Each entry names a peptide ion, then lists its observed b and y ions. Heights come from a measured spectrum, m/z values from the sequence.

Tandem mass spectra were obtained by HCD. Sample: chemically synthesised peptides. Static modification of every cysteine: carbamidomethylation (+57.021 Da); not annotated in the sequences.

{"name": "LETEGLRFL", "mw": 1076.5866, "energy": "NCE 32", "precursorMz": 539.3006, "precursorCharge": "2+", "mz": [835.467,605.377,243.134,734.420,964.510,946.499,435.271,548.355,279.170,344.182,418.237,132.102,799.431], "intensity": [100,49,34,24,19,11,9,6,3,3,3,2,2], "ann": ["y7","y5","b2","y6","y8","b8","y3","y4","y2","b3","y7++","y1","b7"]}

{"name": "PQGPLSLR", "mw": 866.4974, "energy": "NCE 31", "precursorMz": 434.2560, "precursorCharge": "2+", "mz": [642.393,770.452,226.119,585.372,175.119,375.235,283.140,293.190,288.203,488.319], "intensity": [100,39,30,17,11,10,8,4,3,3], "ann": ["y6","y7","b2","y5","y1","y3","b3","y5++","y2","y4"]}

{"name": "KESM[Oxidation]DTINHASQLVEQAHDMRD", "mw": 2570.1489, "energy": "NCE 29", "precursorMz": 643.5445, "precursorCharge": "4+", "mz": [421.186,714.830,673.272,536.740,337.140,536.213,679.804,736.346,744.309,750.349,815.025,572.259,607.285,615.775,671.314,772.011,872.368,935.414,1001.411,134.045,258.145,546.255,550.743,584.269,655.646,785.880,818.878,850.401,372.658,501.209,821.371,914.431,1040.479,1100.479], "intensity": [100,100,86,71,57,57,57,57,57,57,57,43,43,43,43,43,43,43,43,29,29,29,29,29,29,29,29,29,14,14,14,14,14,14], "ann": ["y3","y12++","y5","b9++","y5++","y4","b12++","b13++","y6","y13++","y21+++","b10++","y10++","b11++","y11++","y20+++","y7","b8","y8","y1","b2","y14+++","y9++","y15+++","y17+++","b14++","y14++","b15++","y6++","y8++","b7","b16++","y18++","y9"]}

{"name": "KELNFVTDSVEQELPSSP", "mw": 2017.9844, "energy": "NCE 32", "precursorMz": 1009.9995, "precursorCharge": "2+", "mz": [387.187,203.103,731.409,290.135,116.071,760.367,1133.584,632.340,947.483,1262.626,500.271,1519.728,832.456,1034.515,631.817,695.846,1632.812,371.229,1390.685,258.145,485.272,517.761,567.295], "intensity": [100,52,20,19,18,18,18,13,11,11,8,8,7,7,6,6,6,4,4,3,3,2,2], "ann": ["y4","y2","b6","y3","y1","b13++","b10","b5","b8","b11","y5","b13","b7","b9","b11++","b12++","b14","b3","b12","b2","b4","b9++","b10++"]}

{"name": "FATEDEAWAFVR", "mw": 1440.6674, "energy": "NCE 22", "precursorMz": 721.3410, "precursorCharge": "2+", "mz": [612.288,678.372,492.293,219.113,993.479,749.409,1223.569,421.256,1122.521,320.160,878.452,175.119,274.187,564.230,764.310,449.203,950.389,693.273,1021.426,647.807,1294.606,1168.495,1267.563,561.764,497.243], "intensity": [100,91,89,83,73,62,60,54,40,39,37,33,29,22,21,19,17,15,12,11,8,5,5,3,1], "ann": ["y10++","y5","y4","b2","y8","y6","y10","y3","y9","b3","y7","y1","y2","b5","b7","b4","b8","b6","b9","y11++","y11","b10","b11","y9++","y8++"]}

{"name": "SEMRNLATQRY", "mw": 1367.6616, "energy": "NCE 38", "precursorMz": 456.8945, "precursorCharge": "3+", "mz": [567.289,618.266,182.081,638.326,576.801,504.223,466.241,217.082,731.350,338.182,641.322,865.453,751.410,802.388,511.281,309.637], "intensity": [100,64,58,45,41,25,24,21,17,14,7,7,5,5,4,3], "ann": ["y4","b5","y1","y5","y9++","b4","y3","b2","b6","y2","y10++","y7","y6","b7","y8++","b5++"]}

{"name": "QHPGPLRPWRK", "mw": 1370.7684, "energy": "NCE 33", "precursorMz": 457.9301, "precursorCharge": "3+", "mz": [553.833,505.306,586.346,266.125,147.113,476.796,622.362], "intensity": [100,7,4,3,2,2,2], "ann": ["y9++","y8++","y4","b2","y1","y7++","y10++"]}

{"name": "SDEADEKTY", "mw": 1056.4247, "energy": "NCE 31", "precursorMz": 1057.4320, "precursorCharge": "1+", "mz": [876.358,411.224,332.109,518.173,647.216,403.146,540.266,203.066,775.310,726.330,655.293,855.373], "intensity": [100,62,49,48,43,42,32,24,22,15,14,11], "ann": ["b8","y3","b3","b5","b6","b4","y4","b2","b7","y6","y5","y7"]}

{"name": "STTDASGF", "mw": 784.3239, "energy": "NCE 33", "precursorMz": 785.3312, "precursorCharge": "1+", "mz": [189.087,405.162,310.140,223.108,476.199,166.086], "intensity": [100,98,60,50,43,35], "ann": ["b2","b4","y3","y2","b5","y1"]}

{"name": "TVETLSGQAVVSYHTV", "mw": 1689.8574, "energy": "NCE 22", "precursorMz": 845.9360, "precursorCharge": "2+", "mz": [1147.574,606.288,705.357,1060.542,875.462,201.123,431.214,745.878,804.425,330.166,544.298,986.515,356.193,631.330,1085.584,1260.658,1361.706,887.447,519.256,1003.521,1490.749,816.410,681.357,736.873,787.396,688.351,630.833,219.134,574.291,1172.616,1472.738], "intensity": [100,94,62,59,35,32,31,27,27,23,23,23,22,21,21,20,18,17,13,13,12,10,9,9,6,5,4,2,2,2,2], "ann": ["y11","y5","y6","y10","y8","b2","b4","y14++","y7","b3","b5","b10","y3","b6","b11","y12","y13","b9","y4","y9","y14","b8","y13++","b14++","b15++","b7","y12++","y2","y11++","b12","b14"]}

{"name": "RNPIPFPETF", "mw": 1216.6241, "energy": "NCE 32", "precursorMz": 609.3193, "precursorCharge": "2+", "mz": [725.409,481.288,951.505,166.086,267.134,493.229,289.674,271.151,737.350,1052.552,578.341,640.298], "intensity": [100,41,35,31,31,26,5,4,4,4,3,3], "ann": ["b6","b4","b8","y1","y2","y4","b5++","b2","y6","b9","b5","y5"]}

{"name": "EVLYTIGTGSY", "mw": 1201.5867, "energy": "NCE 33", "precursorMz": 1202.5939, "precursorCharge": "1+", "mz": [342.202,229.118,597.288,606.313,484.204,505.266,269.113,182.081,326.135,427.182,698.336,719.397,776.419,861.399], "intensity": [100,66,34,34,28,28,12,11,11,11,11,6,4,2], "ann": ["b3","b2","y6","b5","y5","b4","y2","y1","y3","y4","y7","b6","b7","y8"]}

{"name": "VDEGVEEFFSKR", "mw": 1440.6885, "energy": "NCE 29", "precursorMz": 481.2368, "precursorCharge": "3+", "mz": [671.817,942.468,614.304,549.783,215.103,684.383,813.425,175.119,537.314,471.738,390.246,1098.558,521.272,401.167,342.695,407.216,303.214,1041.536,269.161,344.145], "intensity": [100,63,57,56,39,37,37,29,29,20,19,16,15,9,7,7,6,6,2,2], "ann": ["y11++","y7","y10++","y9++","b2","y5","y6","y1","y4","y7++","y3","y9","y8++","b4","y5++","y6++","y2","y8","y4++","b3"]}

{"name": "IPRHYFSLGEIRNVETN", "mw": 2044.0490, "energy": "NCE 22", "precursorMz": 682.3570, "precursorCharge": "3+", "mz": [906.481,957.005,133.061,841.960,234.108,507.780,1031.512,600.812,451.238,657.354,407.722,536.290,363.151,1231.628,845.448], "intensity": [100,54,40,35,31,31,21,19,17,17,11,10,8,8,6], "ann": ["b15++","b16++","y1","b14++","y2","b8++","y9","b10++","b7++","b11++","b6++","b9++","y3","y11","y7"]}